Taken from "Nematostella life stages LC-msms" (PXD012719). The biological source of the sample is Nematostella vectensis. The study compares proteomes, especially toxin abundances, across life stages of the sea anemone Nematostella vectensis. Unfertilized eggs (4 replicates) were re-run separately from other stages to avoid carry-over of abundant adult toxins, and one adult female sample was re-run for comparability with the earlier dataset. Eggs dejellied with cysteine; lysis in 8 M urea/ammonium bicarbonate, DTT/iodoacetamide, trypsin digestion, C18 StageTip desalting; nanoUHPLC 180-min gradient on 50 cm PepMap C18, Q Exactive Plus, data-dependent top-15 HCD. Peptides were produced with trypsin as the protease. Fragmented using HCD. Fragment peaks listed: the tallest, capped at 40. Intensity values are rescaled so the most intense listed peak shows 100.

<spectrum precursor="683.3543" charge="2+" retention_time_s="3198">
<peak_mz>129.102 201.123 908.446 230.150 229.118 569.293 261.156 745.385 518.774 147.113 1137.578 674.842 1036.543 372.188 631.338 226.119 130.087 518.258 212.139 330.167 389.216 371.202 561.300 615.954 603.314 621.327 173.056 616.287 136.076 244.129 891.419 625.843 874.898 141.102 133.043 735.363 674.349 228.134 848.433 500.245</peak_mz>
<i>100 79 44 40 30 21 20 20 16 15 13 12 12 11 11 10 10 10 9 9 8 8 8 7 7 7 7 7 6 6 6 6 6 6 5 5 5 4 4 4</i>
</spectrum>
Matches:
1. DITKYNLEQNK (confidence 99%)
PTMs: none; Chemical formula: C59H96N16O21; Backbone bonds with an ion: 10 of 10; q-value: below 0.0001; Observed mass: 1364.694 Da
Assigned peaks: 129.102 is y1-H2O, 130.087 is y1-NH3, 136.076 is imm. Y, 147.113 is y1, 201.123 is a2, 212.139 is int(TK-H2O), 228.134 is int(NL), 229.118 is b2, 230.150 is int(TK), 244.129 is y2-NH3, 261.156 is y2, 330.167 is b3, 371.202 is y3-H2O, 372.188 is y3-NH3, 389.216 is y3, 500.245 is y4-H2O, 518.258 is y4, 518.774 is y8++, 569.293 is y9++, 603.314 is b5-H2O, 621.327 is b5, 625.843 is y10++, 631.338 is y5, 674.349 is precursor-H2O++, 674.842 is precursor-NH3++, 735.363 is b6, 745.385 is y6, 891.419 is y7-NH3, 908.446 is y7, 1036.543 is y8, 1137.578 is y9